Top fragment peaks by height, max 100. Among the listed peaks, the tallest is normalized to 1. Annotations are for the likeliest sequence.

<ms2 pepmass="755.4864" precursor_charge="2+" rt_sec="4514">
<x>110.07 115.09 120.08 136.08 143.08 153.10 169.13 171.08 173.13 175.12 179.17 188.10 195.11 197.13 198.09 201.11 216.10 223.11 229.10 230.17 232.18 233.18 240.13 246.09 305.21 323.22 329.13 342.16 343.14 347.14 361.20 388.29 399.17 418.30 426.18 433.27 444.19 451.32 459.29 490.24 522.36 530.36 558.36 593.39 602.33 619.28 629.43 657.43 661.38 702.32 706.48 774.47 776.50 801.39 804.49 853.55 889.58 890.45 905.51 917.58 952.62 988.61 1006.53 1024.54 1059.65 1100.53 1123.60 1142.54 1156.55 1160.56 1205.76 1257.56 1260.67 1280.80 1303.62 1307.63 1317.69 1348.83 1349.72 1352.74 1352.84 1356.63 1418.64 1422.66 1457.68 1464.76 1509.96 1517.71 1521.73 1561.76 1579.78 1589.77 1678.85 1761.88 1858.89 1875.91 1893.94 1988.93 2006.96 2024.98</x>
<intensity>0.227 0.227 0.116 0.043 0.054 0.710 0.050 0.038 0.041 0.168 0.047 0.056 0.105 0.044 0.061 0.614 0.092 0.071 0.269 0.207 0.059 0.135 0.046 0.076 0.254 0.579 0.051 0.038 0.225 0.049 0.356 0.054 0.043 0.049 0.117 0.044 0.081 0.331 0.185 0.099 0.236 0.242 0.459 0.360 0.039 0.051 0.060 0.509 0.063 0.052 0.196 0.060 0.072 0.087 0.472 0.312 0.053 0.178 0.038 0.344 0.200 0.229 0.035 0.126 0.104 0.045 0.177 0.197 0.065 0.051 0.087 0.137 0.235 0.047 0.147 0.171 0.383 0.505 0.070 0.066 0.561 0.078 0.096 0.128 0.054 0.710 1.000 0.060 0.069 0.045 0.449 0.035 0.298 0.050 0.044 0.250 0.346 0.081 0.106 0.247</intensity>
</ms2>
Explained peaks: 451.32 -> y1, 522.36 -> y2, 593.39 -> y3, 706.48 -> y4, 853.55 -> y5, 952.62 -> y6, 459.29 -> b2, 558.36 -> b3, 657.43 -> b4, 804.49 -> b5, 917.58 -> b6, 988.61 -> b7, 1059.65 -> b8, 530.36 -> a3, 629.43 -> a4, 776.50 -> a5, 889.58 -> a6, 1509.96 -> prec, 120.08 -> imm(F), 305.21 -> whole tag
Possible sequences:
  (+304.21)-PGVVFIAAK(+304.21) [very strong]
Calculated mass: 1508.9576 Da
Intensity explained: 32%
Bond coverage: 7 of 8
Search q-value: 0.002
From protein: Cathepsin D (Ctsd, P24268)
Location: 181-189
Specificity: one end was not made by the enzyme
Residues the ladder does not order: P1-G2

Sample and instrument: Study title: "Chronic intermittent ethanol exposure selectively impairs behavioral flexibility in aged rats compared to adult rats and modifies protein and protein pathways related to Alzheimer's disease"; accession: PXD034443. Source species: Rattus norvegicus. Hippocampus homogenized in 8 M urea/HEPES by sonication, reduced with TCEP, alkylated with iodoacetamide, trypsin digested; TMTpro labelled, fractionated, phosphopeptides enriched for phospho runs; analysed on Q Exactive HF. Cleaved with trypsin. Instrument used: Q Exactive HF.